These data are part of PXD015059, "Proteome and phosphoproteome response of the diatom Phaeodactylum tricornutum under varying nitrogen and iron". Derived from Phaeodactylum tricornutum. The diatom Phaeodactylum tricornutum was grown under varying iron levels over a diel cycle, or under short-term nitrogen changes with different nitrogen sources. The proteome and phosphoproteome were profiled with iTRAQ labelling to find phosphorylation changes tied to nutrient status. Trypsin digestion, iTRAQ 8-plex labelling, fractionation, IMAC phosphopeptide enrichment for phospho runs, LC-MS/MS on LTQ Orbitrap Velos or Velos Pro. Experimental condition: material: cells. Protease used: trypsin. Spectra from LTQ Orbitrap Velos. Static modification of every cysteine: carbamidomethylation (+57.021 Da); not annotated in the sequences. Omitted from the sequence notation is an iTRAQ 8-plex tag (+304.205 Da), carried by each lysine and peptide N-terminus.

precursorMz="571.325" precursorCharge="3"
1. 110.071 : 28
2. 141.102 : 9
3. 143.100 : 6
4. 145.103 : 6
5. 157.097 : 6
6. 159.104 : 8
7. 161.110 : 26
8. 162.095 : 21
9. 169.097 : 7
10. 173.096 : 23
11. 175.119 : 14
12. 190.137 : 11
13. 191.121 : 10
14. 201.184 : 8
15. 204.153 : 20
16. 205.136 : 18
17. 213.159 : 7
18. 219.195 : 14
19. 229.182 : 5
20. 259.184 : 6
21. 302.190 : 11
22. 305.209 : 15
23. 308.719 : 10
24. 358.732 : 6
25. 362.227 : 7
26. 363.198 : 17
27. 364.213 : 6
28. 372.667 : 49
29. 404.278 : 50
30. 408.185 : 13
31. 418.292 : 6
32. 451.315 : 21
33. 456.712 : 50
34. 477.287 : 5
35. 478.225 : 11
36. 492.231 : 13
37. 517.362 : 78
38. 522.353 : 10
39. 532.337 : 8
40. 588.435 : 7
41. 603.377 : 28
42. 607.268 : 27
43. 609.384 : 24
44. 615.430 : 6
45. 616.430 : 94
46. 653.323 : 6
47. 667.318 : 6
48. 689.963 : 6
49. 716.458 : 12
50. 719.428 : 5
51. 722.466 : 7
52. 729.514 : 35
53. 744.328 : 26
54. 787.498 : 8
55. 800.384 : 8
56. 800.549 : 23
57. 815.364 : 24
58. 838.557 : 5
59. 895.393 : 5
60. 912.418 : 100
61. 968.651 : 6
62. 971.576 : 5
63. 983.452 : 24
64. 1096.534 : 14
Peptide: VLVLAPAHEDTSR
Match probability: 0.99
Elemental formula: C68[13C]7H126N21[15N]O23 | Theoretical neutral mass: 1710.9571 Da | Backbone bonds with an ion: 11 of 12 | Observed mass: 1710.953 Da
Peak labels: y8 (912.418); b3 (616.430); b2 (517.362); b1 (404.278); y8²⁺ (456.712); y6²⁺ (372.667); b4 (729.514); imm. H (110.071); y5 (607.268); y6 (744.328); y7 (815.364); y9 (983.452); y3-H2O²⁺ (173.096); b5 (800.549); y3 (363.198); y10 (1096.534); y1 (175.119); y7²⁺ (408.185); y9²⁺ (492.231); y4 (478.225); internal AP-CO (141.102); a3 (588.435); internal AP (169.097); internal LV (213.159); b7 (968.651); y8-NH3 (895.393)